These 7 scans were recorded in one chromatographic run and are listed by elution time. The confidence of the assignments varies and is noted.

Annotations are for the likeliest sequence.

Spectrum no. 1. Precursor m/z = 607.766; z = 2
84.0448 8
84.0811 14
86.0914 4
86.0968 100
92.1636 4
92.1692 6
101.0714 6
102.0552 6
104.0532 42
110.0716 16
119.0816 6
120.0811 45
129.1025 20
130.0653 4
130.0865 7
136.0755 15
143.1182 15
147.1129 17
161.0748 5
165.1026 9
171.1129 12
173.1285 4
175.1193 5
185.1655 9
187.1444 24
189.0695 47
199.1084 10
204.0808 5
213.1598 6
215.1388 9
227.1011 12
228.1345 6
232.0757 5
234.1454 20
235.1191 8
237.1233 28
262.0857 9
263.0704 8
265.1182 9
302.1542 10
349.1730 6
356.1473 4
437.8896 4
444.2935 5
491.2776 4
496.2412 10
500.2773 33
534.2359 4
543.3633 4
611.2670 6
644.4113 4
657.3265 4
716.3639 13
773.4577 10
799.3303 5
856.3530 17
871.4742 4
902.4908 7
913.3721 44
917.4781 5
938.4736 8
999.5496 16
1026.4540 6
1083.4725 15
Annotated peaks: 84.08 K-NH3 immonium, 86.10 L/I immonium, 104.05 M immonium, 120.08 F immonium, 129.10 y1-H2O, 130.09 y1-NH3, 143.12 int GL-CO, 147.11 y1, 161.07 a2, 171.11 int GL, 189.07 b2, 228.13 int GLG, 234.15 y2, 302.15 b3, 349.17 y3, 496.24 y4, 611.27 y5, 799.33 y7, 856.35 y8, 913.37 y9, 1026.45 y10, 1083.47 y11
Best hit: MGLGGGMDFDSK
Match confidence: 99%
Formula: C50H79N13O18S2 | Intensity explained: 56% | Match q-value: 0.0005 | Taxon: Mus musculus

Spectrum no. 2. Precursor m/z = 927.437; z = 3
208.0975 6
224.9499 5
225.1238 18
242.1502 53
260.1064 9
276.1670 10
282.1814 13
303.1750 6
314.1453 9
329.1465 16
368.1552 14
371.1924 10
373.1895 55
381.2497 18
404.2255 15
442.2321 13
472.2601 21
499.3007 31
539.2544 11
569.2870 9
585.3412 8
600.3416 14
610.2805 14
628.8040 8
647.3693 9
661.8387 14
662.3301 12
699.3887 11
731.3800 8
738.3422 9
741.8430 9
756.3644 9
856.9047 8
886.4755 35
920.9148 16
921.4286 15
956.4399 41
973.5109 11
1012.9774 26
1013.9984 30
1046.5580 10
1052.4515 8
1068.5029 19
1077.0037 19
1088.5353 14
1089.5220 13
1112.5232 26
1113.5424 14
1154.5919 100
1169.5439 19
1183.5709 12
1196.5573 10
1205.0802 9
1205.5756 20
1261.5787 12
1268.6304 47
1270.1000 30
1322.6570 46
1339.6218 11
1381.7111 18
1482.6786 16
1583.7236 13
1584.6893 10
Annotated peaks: 225.12 b2-NH3, 242.15 b2, 303.18 y2, 314.15 int NAQ, 329.15 int QEA, 371.19 b3, 442.23 b4, 499.30 y4, 600.34 y5, 610.28 b6-NH3, 661.84 y11++, 731.38 y6, 738.34 b7-NH3, 741.84 y12++, 920.91 y15++, 921.43 prec-NH3+++, 956.44 y16++, 973.51 y8, 1012.98 y17++, 1068.50 y18-NH3++, 1077.00 y18++, 1088.54 y9, 1112.52 y19++, 1169.54 y20++, 1196.56 y21-NH3++, 1205.08 y21++, 1205.58 y21++ iso1, 1322.66 y11, 1482.68 y12, 1583.72 y13
Best hit: LQEANAQLAEQTC(+57.02)PHDLEMTPVQR selected as M+1
Match confidence: 85%
Formula: C115H187N35O41S2 | Intensity explained: 48% | Taxon: Mus musculus

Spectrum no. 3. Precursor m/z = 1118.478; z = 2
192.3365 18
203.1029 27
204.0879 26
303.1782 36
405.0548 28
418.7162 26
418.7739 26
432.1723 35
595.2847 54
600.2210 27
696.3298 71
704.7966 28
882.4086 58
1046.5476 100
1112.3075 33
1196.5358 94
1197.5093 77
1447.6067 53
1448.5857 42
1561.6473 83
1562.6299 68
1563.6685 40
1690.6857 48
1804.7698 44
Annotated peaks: 203.10 b2, 303.18 y2, 432.17 b4, 595.28 y4, 696.33 y5, 882.41 y6, 1197.51 y9, 1447.61 y11, 1562.63 y12, 1804.77 y14
Best hit: TTNDLEDSYGQ(+0.98)EWTYEQR
Match confidence: 65%
Lower-ranked matches: TTNDLEDSYGQEWTYEQR selected as M+1, probability 25%
The extra dalton could be deamidation or an isotope peak.
Taxon: Mus musculus

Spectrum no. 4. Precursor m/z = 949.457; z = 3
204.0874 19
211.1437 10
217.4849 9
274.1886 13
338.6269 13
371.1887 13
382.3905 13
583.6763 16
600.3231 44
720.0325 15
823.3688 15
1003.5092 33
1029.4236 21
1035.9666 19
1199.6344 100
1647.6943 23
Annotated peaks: 274.19 y2, 371.19 b4, 600.32 y11++, 1003.51 y9, 1199.63 y11
Best hit: LAGEDSALGAELC(+57.02)EETPVNDNSSIVVR selected as M+1
Match confidence: 60%

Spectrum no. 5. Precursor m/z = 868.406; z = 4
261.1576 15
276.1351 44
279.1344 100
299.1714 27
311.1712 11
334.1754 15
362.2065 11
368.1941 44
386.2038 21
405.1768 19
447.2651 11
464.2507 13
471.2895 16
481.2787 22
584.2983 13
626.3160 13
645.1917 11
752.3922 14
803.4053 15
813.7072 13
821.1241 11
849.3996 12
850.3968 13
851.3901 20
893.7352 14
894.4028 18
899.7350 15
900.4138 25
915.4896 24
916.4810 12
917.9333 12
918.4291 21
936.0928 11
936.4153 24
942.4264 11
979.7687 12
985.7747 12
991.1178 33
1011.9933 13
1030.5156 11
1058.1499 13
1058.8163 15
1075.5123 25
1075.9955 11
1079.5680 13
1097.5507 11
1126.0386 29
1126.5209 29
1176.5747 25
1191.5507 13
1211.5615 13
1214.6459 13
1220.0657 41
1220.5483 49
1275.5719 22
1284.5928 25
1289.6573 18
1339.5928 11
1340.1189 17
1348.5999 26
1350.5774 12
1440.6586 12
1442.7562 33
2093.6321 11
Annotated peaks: 261.16 y2, 299.17 b3, 334.18 int GYL, 362.21 y3, 368.19 b4-H2O, 386.20 b4, 405.18 int FQE, 481.28 b5-H2O, 584.30 y10++, 626.32 y5, 813.71 y21+++, 849.40 y14++, 917.93 y15++, 918.43 y15++ iso1, 991.12 y25+++, 1030.52 y9, 1075.51 y18++, 1126.04 y19++, 1191.55 y20++, 1211.56 b21-H2O++, 1220.07 y21++, 1220.55 b21++, 1275.57 y22-NH3++, 1339.59 y23-H2O++, 1340.12 y23-NH3++, 1348.60 y23++
Best hit: GLQSIFQEQGMTESVHTWQDHGYLATYTNK selected as M+1
Match confidence: 50%
Lower-ranked matches: GLQSIFQ(+0.98)EQGMTESVHTWQDHGYLATYTNK, probability 15%; GLQSIFQEQ(+0.98)GMTESVHTWQDHGYLATYTNK, probability 10%

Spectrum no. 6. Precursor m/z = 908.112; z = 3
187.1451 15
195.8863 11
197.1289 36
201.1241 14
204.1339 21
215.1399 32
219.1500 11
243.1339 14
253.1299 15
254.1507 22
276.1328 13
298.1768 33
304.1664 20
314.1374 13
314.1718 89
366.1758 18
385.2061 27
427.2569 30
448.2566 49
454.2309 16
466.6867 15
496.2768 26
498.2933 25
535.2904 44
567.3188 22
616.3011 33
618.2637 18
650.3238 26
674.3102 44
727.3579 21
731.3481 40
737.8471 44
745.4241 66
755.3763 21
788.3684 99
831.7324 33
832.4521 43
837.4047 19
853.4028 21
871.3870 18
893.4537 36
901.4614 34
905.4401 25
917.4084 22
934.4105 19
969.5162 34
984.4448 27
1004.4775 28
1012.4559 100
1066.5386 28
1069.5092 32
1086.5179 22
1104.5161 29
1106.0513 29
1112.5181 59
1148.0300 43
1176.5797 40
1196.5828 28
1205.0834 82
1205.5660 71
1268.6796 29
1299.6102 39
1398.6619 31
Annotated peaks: 204.13 y2, 298.18 int SPI, 314.17 b3, 385.21 int SPIS, 427.26 b4, 448.26 y4, 498.29 b5, 535.29 y5, 567.32 b6-H2O, 745.42 y7, 832.45 y8, 969.52 y9, 1012.46 y19++, 1112.52 y21++, 1148.03 y22++
Best hit: ALELASLGC(+57.02)SSDSYANIHSPISPFGK selected as M+1
Match confidence: 80%
Lower-ranked matches: ALELASLGC(+57.02)SSDSYAN(+0.98)IHSPISPFGK, probability 5%
The extra dalton could be deamidation or an isotope peak.
Taxon: Mus musculus

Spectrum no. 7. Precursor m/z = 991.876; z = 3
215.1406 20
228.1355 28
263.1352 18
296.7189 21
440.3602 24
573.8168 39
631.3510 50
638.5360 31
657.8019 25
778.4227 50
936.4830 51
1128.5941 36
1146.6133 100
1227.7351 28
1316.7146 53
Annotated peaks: 228.14 b2, 573.82 y10++, 936.48 y8, 1128.59 y10-H2O, 1146.61 y10, 1316.71 y12
Best hit: LNIGDQIMSINGTSLVGLPLSTC(+57.02)QSIIK selected as M+1
Match confidence: 40%
Lower-ranked matches: LNIGDQIMSIN(+0.98)GTSLVGLPLSTC(+57.02)QSIIK, probability 15%
The extra dalton could be deamidation or an isotope peak.

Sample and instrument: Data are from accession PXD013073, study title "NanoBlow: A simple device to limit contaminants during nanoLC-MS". The material is from Mus musculus. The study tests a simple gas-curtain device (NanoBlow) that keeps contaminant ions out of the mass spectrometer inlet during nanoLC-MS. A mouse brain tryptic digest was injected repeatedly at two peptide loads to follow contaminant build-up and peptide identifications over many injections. The protease here was trypsin. The measurements used Q Exactive as the mass spectrometer and HCD for fragmentation.